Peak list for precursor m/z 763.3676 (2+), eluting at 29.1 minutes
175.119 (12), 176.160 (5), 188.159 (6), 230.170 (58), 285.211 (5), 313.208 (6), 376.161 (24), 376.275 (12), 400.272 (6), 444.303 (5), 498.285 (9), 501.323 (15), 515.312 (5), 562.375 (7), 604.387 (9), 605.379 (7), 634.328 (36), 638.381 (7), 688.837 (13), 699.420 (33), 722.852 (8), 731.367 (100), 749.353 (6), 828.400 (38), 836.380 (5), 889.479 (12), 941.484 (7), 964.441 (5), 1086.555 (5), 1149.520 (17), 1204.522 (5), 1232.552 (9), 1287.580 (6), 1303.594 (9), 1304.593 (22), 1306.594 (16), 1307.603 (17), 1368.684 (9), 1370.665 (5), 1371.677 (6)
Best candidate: [TMT6plex]-M[Oxidation]GQQSDIQW[Dioxidation]R
How sure: high
Modifications: a TMT 6/10/11-plex tag on the N-terminus, oxidation on M1 and dioxidation on W9
Molecular formula: C60[13C]4H101N18[15N]O22S
Intensity explained: 54%
Bond coverage: 6 of 9
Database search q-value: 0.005
Neutral mass: 1524.721 Da
Peak assignments: 175.119 [y1]; 230.170 [intact tag]; 376.161 [y2-NH3]; 498.285 [b3-CH4SO]; 634.328 [y4]; 731.367 [prec-CH4SO(2+)]; 749.353 [y5]; 828.400 [b6-CH4SO]; 836.380 [y6]; 941.484 [b7-CH4SO]; 964.441 [y7]; 1149.520 [y9]

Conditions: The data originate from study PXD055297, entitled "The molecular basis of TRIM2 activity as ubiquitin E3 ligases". Organisms in this study: Homo sapiens and Mus musculus. The sample: method: TMT isobaric labelling, high pH reversed-phase fractionation, nanoLC-MS/MS DDA; fraction: fraction 10. Cleaved with trypsin. The fragmentation method was HCD.